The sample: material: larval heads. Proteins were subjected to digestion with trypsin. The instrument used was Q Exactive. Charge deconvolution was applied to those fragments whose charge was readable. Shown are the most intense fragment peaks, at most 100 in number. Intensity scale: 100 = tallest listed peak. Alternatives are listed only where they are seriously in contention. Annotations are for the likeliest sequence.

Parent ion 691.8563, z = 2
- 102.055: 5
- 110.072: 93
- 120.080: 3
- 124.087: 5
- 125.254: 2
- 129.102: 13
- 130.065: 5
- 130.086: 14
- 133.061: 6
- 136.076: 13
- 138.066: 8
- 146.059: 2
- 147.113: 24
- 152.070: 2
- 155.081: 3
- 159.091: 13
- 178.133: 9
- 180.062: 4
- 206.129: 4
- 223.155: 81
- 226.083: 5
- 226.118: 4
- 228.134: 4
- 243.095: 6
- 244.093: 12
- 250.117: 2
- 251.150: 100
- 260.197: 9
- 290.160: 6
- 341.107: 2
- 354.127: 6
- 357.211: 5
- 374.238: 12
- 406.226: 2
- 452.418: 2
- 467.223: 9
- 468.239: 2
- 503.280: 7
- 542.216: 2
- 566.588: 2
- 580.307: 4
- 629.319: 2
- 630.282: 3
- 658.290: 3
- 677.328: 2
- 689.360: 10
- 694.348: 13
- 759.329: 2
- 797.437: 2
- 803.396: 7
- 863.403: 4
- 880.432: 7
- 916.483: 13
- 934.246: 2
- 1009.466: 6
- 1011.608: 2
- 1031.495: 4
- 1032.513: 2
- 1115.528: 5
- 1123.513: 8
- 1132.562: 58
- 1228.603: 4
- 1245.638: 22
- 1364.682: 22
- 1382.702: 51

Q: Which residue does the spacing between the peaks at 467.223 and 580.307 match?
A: Between the peaks lies a gap of 113.084, matching leucine or isoleucine (L/I), for which the residue mass is 113.084.

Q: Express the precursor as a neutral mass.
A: 1381.698 Da. Working: subtract the proton mass 1.00728 from the m/z, then multiply by 2.

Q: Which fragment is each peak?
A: {"102.055": "immonium E", "110.072": "immonium H", "129.102": "y1-H2O+", "130.086": "y1-NH3+", "147.113": "y1+", "159.091": "immonium W", "223.155": "a2+", "226.083": "internal-EN-H2O", "228.134": "internal-LN", "244.093": "internal-EN", "251.150": "b2+", "260.197": "y2+", "357.211": "y3-NH3+", "374.238": "y3+", "467.223": "b4+", "503.280": "y4+", "580.307": "b5+", "677.328": "b6-NH3+", "689.360": "y5+", "694.348": "b6+", "803.396": "y6+", "863.403": "b7-NH3+", "880.432": "b7+", "916.483": "y7+", "1009.466": "b8+", "1031.495": "y8+", "1115.528": "y9-NH3+", "1123.513": "b9+", "1132.562": "y9+", "1228.603": "y10-NH3+", "1245.638": "y10+", "1382.702": "precursor+"}

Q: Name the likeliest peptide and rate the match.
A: HLTDLNWENLK
Posterior probability: 99%

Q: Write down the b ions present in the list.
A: b2, b4, b5, b6, b7, b8 and b9.

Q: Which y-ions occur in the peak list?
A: y1, y2, y3, y4, y5, y6, y7, y8, y9 and y10.

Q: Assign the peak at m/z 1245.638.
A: That's y10+ at m/z 1245.638, in other words the last 10 residues (LTDLNWENLK), charge 1+.

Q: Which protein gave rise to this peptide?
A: creatine kinase (ckmb, A8E5L0), residues 105 to 115.